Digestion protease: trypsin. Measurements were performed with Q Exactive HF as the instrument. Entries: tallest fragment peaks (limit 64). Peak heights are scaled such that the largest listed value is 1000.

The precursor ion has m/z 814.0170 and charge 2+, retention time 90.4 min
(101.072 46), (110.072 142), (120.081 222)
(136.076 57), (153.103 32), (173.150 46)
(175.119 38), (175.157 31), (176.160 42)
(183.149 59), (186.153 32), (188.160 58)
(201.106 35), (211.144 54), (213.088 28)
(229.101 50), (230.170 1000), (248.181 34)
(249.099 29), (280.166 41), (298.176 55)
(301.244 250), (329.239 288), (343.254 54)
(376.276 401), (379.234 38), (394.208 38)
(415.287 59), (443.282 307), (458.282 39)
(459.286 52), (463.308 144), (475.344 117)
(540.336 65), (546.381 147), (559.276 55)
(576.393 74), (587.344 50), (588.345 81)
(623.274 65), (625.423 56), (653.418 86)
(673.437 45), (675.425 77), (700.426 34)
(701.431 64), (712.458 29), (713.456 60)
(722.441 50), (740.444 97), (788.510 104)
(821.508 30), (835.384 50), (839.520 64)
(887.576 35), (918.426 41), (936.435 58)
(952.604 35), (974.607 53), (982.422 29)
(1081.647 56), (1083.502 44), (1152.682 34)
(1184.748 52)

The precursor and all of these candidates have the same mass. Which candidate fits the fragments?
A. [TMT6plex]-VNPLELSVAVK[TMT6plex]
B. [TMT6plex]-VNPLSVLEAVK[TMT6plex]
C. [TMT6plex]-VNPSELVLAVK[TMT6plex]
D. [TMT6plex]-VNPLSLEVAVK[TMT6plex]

The answer is B. The matched b and y ions number 11 for A, 17 for B, 9 for C and 13 for D.

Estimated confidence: very strong
Interpreted peaks:
m/z 183.149: internal PL-28
m/z 211.144: internal PL
m/z 230.170: tag ion
m/z 280.166: internal PLS-18
m/z 298.176: internal PLS
m/z 301.244: a1
m/z 329.239: b1
m/z 376.276: y1
m/z 415.287: a2
m/z 443.282: b2
m/z 475.344: y2
m/z 540.336: b3
m/z 546.381: y3
m/z 625.423: a4
m/z 653.418: b4
m/z 675.425: y4
m/z 712.458: a5
m/z 722.441: b5-18
m/z 740.444: b5
m/z 788.510: y5
m/z 821.508: b6-18
m/z 839.520: b6
m/z 887.576: y6
m/z 952.604: b7
m/z 974.607: y7
m/z 1081.647: b8
m/z 1152.682: b9
m/z 1184.748: y9